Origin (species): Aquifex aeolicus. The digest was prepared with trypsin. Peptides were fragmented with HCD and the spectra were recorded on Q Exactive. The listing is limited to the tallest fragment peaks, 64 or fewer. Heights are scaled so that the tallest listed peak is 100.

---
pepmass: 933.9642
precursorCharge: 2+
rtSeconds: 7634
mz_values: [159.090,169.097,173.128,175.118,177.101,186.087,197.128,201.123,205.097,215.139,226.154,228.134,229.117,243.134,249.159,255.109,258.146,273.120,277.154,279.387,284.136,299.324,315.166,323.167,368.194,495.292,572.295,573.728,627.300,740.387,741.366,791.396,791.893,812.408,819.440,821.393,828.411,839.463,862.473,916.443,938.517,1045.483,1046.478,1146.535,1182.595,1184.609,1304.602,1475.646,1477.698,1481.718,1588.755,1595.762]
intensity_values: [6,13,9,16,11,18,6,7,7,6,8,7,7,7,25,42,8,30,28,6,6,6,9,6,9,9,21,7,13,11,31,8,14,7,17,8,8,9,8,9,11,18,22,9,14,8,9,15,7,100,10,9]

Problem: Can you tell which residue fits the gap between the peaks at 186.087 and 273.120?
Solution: Between the peaks lies a gap of 87.033, matching serine (S), for which the residue mass is 87.032.

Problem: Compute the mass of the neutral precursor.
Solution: Using (m/z − 1.00728) × 2, the mass is 1865.914 Da.

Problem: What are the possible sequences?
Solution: ANSIPAMEDVVLWHER 0.99

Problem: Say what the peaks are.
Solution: y1 = 175.12 | y4 = 627.30 | y5 = 740.39 | y6 = 839.46 | y7 = 938.52 | y9 = 1182.60 | y12 = 1481.72 | y12++ = 741.37 | b2 = 186.09 | b3 = 273.12 | b3-H2O = 255.11 | b4-H2O = 368.19 | PA internal = 169.10 | SI-CO internal = 173.13 | SI internal = 201.12 | NSI internal = 315.17 | imm W = 159.09

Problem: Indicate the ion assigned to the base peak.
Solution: The signal at m/z 1481.718 is annotated y12: the last 12 residues (PAMEDVVLWHER), charge 1+.

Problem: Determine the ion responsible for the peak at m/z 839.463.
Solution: m/z 839.463 is y6: the last 6 residues (VLWHER), charge 1+.